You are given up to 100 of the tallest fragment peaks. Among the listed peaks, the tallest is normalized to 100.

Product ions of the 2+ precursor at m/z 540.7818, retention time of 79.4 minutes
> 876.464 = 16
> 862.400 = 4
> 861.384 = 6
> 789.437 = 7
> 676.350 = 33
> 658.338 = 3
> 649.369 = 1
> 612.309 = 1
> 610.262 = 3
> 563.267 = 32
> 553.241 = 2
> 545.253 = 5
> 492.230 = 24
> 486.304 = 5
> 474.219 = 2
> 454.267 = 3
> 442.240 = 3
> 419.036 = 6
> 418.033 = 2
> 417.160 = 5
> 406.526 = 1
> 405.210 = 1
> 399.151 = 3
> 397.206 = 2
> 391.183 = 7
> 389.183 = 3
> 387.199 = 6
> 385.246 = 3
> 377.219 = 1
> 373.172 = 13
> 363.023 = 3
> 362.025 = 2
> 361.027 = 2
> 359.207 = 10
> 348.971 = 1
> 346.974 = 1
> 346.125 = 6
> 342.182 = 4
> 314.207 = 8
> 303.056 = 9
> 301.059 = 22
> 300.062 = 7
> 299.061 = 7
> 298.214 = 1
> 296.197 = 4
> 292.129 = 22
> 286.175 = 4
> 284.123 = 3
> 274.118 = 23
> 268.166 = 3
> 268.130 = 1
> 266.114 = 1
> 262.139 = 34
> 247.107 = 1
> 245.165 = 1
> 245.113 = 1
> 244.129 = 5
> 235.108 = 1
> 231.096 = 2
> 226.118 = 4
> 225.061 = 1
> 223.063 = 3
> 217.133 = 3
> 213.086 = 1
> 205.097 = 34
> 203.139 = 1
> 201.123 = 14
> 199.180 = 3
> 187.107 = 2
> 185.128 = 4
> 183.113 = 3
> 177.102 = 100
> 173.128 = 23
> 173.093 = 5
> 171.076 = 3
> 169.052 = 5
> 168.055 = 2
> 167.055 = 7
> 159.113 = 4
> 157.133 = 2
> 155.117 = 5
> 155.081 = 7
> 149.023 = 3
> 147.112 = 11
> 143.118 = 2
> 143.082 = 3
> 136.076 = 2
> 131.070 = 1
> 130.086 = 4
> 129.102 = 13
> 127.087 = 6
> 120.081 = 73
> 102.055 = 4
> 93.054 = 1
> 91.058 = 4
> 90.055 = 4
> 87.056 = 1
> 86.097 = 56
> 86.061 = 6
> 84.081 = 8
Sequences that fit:
1. GFSLLATEDK | near certain
Modified residues: none | Error: -0.8 ppm | Intensity explained: 76% | Cleavages seen: 8 of 9 | Protein match: Poly [ADP-ribose] polymerase 1 (PARP1, P09874) | Measured neutral mass: 1079.549 Da | Residues whose order the peaks leave open: G1-F2
Matched peaks: y1 at 147.112 | y2 at 262.139 | y3 at 391.183 | y4 at 492.230 | y5 at 563.267 | y6 at 676.350 | y7 at 789.437 | y8 at 876.464 | b2 at 205.097 | b3 at 292.129 | b4 at 405.210 | y1-18 at 129.102 | y1-17 at 130.086 | y2-18 at 244.129 | y2-17 at 245.113 | y3-18 at 373.172 | y4-18 at 474.219 | y5-18 at 545.253 | y6-18 at 658.338 | b3-18 at 274.118 | b4-18 at 387.199 | a2 at 177.102 | a4 at 377.219 | int(AT-18) at 155.081 | int(LA-28) at 157.133 | int(AT) at 173.093 | int(SL-28) at 173.128 | int(SL-18) at 183.113 | int(LA) at 185.128 | int(SL) at 201.123 | int(TE-18) at 213.086 | int(TE) at 231.096 | int(FS) at 235.108 | int(LAT-18) at 268.166 | int(LAT) at 286.175 | int(SLL-18) at 296.197 | int(LLA) at 298.214 | int(SLL) at 314.207 | int(TED) at 346.125 | int(SLLA) at 385.246 | int(ATED) at 417.160 | Imm-K-17 at 84.081 | Imm-L/I at 86.097 | Imm-E at 102.055 | Imm-F at 120.081

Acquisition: The sample comes from Homo sapiens. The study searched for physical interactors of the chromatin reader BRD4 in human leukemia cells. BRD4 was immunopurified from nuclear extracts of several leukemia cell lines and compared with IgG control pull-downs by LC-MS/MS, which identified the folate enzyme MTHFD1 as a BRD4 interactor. Sample conditions: material: nuclear extract of leukemia cells; treatment: IgG control pull-down; extract: BRD4 immunopurification, on-bead digest. The protease used was trypsin. Setup: Q Exactive, HCD.